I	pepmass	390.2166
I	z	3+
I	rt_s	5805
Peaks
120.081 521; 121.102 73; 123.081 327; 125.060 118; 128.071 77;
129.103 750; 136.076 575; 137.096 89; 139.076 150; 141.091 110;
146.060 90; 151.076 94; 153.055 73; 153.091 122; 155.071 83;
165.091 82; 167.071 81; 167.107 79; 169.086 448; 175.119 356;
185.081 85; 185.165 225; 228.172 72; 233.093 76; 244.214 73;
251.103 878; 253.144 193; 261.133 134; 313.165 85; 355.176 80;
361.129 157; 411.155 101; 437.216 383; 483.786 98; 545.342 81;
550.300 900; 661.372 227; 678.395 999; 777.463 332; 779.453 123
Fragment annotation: 175.12 y1; 437.22 y3; 550.30 y4; 678.40 y5; 777.46 y6; 661.37 y5-NH3; 251.10 a2; 228.17 int. VK; 120.08 imm F; 136.08 imm Y
What it could be:
- DYIVKIFDR (prob. 99%)
Molecular formula: C55H85N13O15; Intensity explained: 55%; Cleavages seen: 5 of 8; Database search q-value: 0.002; Protein: WD repeat-containing protein 19 (WDR19, Q8NEZ3); Position in protein: 35-43; Taxon: Homo sapiens; Precursor neutral mass: 1167.628 Da; Residues the ladder does not order: D1-I3, F7-D8

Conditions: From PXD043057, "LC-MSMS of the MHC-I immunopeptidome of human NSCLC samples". Organism: Homo sapiens. Experimental condition: material: lung tumor tissue; clinical group: non-small cell lung carcinoma; extract: MHC class I immunoprecipitation (W6/32), eluted peptides. No protease step here; the peptides were measured undigested. These spectra were measured on orbitrap.